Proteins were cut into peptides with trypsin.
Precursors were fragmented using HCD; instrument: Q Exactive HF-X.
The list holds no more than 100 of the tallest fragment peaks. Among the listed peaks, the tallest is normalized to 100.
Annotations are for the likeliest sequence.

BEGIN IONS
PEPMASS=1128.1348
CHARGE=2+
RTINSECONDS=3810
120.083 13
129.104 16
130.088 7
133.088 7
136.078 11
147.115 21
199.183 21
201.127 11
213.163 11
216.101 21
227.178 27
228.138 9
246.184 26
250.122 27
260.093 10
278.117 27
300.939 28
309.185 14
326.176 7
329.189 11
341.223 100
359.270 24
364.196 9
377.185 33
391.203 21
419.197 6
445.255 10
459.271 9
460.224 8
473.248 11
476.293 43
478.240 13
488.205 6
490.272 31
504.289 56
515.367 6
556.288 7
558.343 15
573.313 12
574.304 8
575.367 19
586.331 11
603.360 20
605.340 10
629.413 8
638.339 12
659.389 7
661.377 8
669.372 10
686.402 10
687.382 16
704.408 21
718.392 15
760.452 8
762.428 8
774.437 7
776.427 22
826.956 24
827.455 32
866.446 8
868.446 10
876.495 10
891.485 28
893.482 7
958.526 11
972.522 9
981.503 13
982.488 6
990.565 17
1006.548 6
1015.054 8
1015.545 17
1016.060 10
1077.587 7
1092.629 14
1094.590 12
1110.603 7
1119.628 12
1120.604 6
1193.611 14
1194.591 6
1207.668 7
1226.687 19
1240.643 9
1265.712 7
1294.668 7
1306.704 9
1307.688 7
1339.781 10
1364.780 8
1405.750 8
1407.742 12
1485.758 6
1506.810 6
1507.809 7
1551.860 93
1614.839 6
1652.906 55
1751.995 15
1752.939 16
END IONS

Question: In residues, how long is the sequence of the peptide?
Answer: 20 residues long.

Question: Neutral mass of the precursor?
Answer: Taking the proton mass 1.00728 off the m/z and then multiplying by 2 gives 2254.255 Da.

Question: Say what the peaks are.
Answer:
- y1, 147.12
- y2, 246.18
- y3, 359.27
- y5, 515.37
- y6, 629.41
- y7, 760.45
- y8, 891.49
- y9, 990.57
- y11, 1226.69
- y12, 1339.78
- y14, 1551.86
- y14(2+), 776.43
- y15, 1652.91
- y15(2+), 826.96
- y16, 1752.00
- y16(2+), 876.50
- y18(2+), 1015.05
- b2, 227.18
- b3, 341.22
- b4, 504.29
- b5, 603.36
- b6, 704.41
- b11, 1265.71
- b12, 1364.78
- y1-H2O, 129.10
- y1-NH3, 130.09
- y10-NH3, 1110.60
- y11-NH3(2+), 605.34
- y18-NH3(2+), 1006.55
- b5-NH3, 586.33
- b6-H2O, 686.40
- b6-NH3, 687.38
- a2, 199.18
- a4, 476.29
- a5, 575.37
- prec-NH3(2+), 1119.63
- int VT, 201.13
- int IV, 213.16
- int LN, 228.14
- int NY-CO, 250.12
- int NY, 278.12
- int PDI, 326.18
- int NYV, 377.19
- int LNY, 391.20
- int NYVT, 478.24
- int LNYV, 490.27
- int PDIVHV, 661.38
- imm Y, 136.08
- y15(2+)+i, 827.46

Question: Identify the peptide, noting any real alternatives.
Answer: LLNYVTPDIVHVMMNGVIVK
Est. probability: 0.99

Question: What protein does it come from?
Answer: Fe-S cluster assembly ATPase SufC (sufC, A0AAW9K147, Carnobacterium maltaromaticum), residues 207 to 226.

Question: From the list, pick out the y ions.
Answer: y1, y2, y3, y5, y6, y7, y8, y9, y11, y12, y14, y15, y16 and y18.